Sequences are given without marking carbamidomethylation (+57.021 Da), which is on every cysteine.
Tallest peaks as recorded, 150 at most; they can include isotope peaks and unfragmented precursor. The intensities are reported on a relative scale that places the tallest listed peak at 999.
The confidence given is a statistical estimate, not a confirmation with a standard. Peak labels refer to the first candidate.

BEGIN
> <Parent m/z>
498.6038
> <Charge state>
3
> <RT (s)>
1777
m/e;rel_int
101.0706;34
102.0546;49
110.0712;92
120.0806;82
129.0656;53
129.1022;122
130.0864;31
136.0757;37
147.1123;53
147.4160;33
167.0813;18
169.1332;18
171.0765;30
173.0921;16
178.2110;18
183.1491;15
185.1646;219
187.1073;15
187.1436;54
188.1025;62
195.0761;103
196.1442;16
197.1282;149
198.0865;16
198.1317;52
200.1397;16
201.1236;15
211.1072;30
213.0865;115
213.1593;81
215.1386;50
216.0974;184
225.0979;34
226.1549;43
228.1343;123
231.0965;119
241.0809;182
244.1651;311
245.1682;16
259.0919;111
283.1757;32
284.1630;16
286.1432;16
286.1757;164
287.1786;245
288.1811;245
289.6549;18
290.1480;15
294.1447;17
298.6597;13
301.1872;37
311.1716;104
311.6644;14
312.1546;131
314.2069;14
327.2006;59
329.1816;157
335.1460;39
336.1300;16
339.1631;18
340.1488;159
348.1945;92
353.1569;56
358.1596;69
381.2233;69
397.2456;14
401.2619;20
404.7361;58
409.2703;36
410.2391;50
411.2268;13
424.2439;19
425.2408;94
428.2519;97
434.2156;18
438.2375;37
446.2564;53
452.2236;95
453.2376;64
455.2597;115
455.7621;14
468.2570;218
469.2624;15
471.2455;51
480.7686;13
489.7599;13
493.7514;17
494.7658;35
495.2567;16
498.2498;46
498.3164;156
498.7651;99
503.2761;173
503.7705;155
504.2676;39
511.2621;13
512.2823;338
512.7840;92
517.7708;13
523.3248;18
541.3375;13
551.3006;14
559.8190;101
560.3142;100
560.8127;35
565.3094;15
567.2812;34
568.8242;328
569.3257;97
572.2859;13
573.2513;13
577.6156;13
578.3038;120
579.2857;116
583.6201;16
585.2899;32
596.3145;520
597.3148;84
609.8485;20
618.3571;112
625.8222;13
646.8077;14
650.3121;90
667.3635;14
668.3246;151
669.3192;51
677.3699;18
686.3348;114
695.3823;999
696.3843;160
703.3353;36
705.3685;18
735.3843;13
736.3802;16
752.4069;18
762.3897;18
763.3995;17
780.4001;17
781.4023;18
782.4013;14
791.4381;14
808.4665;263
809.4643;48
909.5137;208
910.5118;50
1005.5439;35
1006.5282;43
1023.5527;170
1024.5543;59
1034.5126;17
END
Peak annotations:
y1 147.1123
y2 244.1651
y3 381.2233
y4 468.2570
y5 596.3145
y5 2+ 298.6597
y6 695.3823
y6 2+ 348.1945
y7 808.4665
y7 2+ 404.7361
y8 909.5137
y8 2+ 455.2597
y9 1023.5527
y9 2+ 512.2823
y10 2+ 568.8242
y11 2+ 618.3571
b2 259.0919
b3 358.1596
b4 471.2455
b5 585.2899
b6 686.3348
b11 2+ 625.8222
y1-H2O 129.1022
y1-NH3 130.0864
y2-H2O 226.1549
y5-H2O 578.3038
y5-NH3 579.2857
y5-H2O 2+ 289.6549
y5-NH3 2+ 290.1480
y6-H2O 677.3699
y7-NH3 791.4381
y8-H2O 2+ 446.2564
y9-H2O 1005.5439
y9-NH3 1006.5282
y9-H2O 2+ 503.2761
y9-NH3 2+ 503.7705
y10-H2O 2+ 559.8190
y11-NH3 2+ 609.8485
b2-H2O 241.0809
b3-H2O 340.1488
b4-H2O 453.2376
b5-H2O 567.2812
b6-H2O 668.3246
b7-H2O 781.4023
a1 102.0546
a2 231.0965
VI-CO internal 185.1646
TL-CO internal 187.1436
NT-CO internal 188.1025
TL-H2O internal 197.1282
NT-H2O internal 198.0865
IN-CO internal 200.1397
VI internal 213.1593
TL internal 215.1386
NT internal 216.0974
SH internal 225.0979
IN internal 228.1343
INT-H2O internal 311.1716
TLV internal 314.2069
VIN internal 327.2006
INT internal 329.1816
QSH-H2O internal 335.1460
QSH internal 353.1569
VINT internal 428.2519
VQSH internal 452.2236
imm. Q 101.0706
imm. H 110.0712
TL-H2O internal iso1 198.1317
y2 iso1 245.1682
y8 2+ iso1 455.7621
y4 iso1 469.2624
y9-NH3 2+ iso1 504.2676
y9 2+ iso1 512.7840
y10-H2O 2+ iso1 560.3142
y10-H2O 2+ iso2 560.8127
y10 2+ iso1 569.3257
y5 iso1 597.3148
b6-H2O iso1 669.3192
y6 iso1 696.3843
b7-H2O iso1 782.4013
y7 iso1 809.4643
y8 iso1 910.5118
y9 iso1 1024.5543
Match: EEVINTLVQSHPK (0.99)
Modified residues: none | Molecular formula: C65H108N18O22 | Calculated monoisotopic mass: 1492.7886 Da | Precursor error: +0.7 ppm | Cleavages seen: 11 of 12 | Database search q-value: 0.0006 | Neutral mass: 1492.790 Da | Termini: one end was not made by the enzyme

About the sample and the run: The sample: run type: standard; material: synthetic tryptic peptide pool. The spectra come from Orbitrap Fusion ETD, and fragmentation was by HCD. These are synthetic peptides, not a digest.